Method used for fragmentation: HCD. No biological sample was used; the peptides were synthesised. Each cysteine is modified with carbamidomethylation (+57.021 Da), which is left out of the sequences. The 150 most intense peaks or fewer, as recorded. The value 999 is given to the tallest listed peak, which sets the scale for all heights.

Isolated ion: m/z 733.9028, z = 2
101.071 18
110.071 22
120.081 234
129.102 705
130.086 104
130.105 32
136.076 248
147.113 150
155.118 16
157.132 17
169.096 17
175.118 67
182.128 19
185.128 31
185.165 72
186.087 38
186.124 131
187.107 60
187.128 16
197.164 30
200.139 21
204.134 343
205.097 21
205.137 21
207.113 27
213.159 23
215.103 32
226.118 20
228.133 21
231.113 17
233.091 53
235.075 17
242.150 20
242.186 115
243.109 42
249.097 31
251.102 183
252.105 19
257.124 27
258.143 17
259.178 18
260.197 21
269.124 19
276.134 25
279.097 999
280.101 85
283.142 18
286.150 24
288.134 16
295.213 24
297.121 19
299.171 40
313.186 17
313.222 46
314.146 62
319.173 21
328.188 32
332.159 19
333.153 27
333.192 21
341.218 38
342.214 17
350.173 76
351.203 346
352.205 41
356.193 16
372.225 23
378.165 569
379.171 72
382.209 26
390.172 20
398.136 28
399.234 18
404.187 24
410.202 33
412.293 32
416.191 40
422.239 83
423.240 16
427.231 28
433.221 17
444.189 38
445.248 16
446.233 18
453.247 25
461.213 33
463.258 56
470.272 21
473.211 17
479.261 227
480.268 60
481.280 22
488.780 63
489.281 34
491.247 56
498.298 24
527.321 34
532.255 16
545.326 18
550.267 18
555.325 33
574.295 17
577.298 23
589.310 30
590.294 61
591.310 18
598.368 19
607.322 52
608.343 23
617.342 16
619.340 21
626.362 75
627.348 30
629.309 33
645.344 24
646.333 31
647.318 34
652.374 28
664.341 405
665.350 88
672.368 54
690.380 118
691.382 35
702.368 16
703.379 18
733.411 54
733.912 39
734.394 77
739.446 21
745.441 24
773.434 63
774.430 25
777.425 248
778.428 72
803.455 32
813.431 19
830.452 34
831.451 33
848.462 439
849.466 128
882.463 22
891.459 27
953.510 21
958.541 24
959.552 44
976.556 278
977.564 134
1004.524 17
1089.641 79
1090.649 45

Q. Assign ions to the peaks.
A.
ion	m/z
y1+ +K	147.113
y2+ +G	204.134
y3+ +F	351.203
y4+ +A	422.239
y5+ +G	479.261
y6+ +Q	607.322
y7+ +G	664.341
y8+ +I	777.425
y9+ +A	848.462
y10+ +K	976.556
y10++	488.780
y11+ +I	1089.641
y11++	545.326
y13++ +DV	652.374
b2+ +YD	279.097
b3+ +V	378.165
b4+ +I	491.247
b5+ +K	619.340
b6+ +A	690.380
y1-H2O+	129.102
y1-NH3+	130.086
y2-H2O+	186.124
y2-NH3+	187.107
y3-H2O+	333.192
y6-NH3+	590.294
y7-NH3+	647.318
b6-H2O+	672.368
a2+	251.102
a3+	350.173
a4+	463.258
internal-AI-CO	157.132
internal-AI	185.128
internal-VI-CO	185.165
internal-GQ	186.087
internal-KA	200.139
internal-FG	205.097
internal-VI	213.159
internal-DV	215.103
internal-AIG	242.150
internal-IK	242.186
internal-GQG	243.109
internal-QGA	257.124
internal-GAF	276.134
internal-IGQ	299.171
internal-IKA	313.222
internal-GQGA	314.146
internal-DVI	328.188
internal-GAFG	333.153
internal-IGQG	356.193
internal-VIKA	412.293
imm(Q)	101.071
imm(F)	120.081
imm(Y)	136.076
y1-H2O+ M+1	130.105
y2-H2O+ M+1	187.128
y2+ M+1	205.137
a2+ M+1	252.105
b2+ M+1	280.101
y3+ M+1	352.205
b3+ M+1	379.171
y4+ M+1	423.240
y5+ M+1	480.268
y10++ M+1	489.281
y7+ M+1	665.350
b6+ M+1	691.382
y8+ M+1	778.428
y9+ M+1	849.466
y10+ M+1	977.564
y11+ M+1	1090.649

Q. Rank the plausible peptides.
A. YDVIKAIGQGAFGK
Est. probability: 99%

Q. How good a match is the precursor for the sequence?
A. Calculated m/z: 733.9037; error: -1.3 ppm.

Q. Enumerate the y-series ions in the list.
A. y1, y2, y3, y4, y5, y6, y7, y8, y9, y10, y11 and y13.

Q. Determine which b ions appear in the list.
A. b2, b3, b4, b5 and b6.